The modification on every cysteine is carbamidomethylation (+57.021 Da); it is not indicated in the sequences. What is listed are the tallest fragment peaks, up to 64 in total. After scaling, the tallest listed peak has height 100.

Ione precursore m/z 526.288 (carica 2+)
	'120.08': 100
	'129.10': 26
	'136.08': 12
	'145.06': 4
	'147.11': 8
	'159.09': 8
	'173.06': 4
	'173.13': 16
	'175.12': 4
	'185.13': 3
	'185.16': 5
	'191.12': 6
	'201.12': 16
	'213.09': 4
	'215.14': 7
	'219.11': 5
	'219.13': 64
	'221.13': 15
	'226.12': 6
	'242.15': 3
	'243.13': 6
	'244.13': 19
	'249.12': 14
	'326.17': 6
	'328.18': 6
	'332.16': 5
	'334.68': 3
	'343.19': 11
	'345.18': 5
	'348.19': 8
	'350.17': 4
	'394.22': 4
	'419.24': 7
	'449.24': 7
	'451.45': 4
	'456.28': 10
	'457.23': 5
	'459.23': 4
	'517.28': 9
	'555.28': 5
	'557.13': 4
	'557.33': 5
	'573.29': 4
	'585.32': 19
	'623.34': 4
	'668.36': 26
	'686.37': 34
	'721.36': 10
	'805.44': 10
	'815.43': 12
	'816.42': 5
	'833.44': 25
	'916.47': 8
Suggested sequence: KDVLETFTV
Assignment confidence: confident, 99%
Theoretical neutral mass: 1050.5597 Da
Explained intensity: 75%
Cleavages seen: 6 of 8
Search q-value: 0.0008
Protein's organism: Homo sapiens
Stretches of unproven order: K1-D2, T8-V9
Explained peaks: y2 = 219.13 | b2 = 244.13 | b3 = 343.19 | b4 = 456.28 | b5 = 585.32 | b6 = 686.37 | b7 = 833.44 | y2-H2O = 201.12 | y3-H2O = 348.19 | y4-H2O = 449.24 | b2-H2O = 226.12 | b3-NH3 = 326.17 | b6-H2O = 668.36 | b6-H2O++ = 334.68 | b7-H2O = 815.43 | b8-H2O = 916.47 | b8-NH3++ = 459.23 | a5 = 557.33 | a7 = 805.44 | prec-H2O++ = 517.28 | internal LE-CO = 215.14 | internal TF-CO = 221.13 | internal LE = 243.13 | internal TF = 249.12 | internal DVL = 328.18 | internal TFT-H2O = 332.16 | internal TFT = 350.17 | internal DVLE = 457.23 | imm. F = 120.08

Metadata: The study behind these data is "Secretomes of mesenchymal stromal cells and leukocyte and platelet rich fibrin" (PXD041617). The sample originates from Homo sapiens. The study compares the secreted proteome of human bone marrow mesenchymal stromal cells with that of leukocyte- and platelet-rich fibrin, an established growth-factor therapy, in the context of wound healing and regeneration. Conditioned media from three donors per group were analysed by label-free quantitative proteomics, with an additional pooled sample per group. The sample was digested using trypsin. Instrument: LTQ Orbitrap Elite; fragmentation: HCD.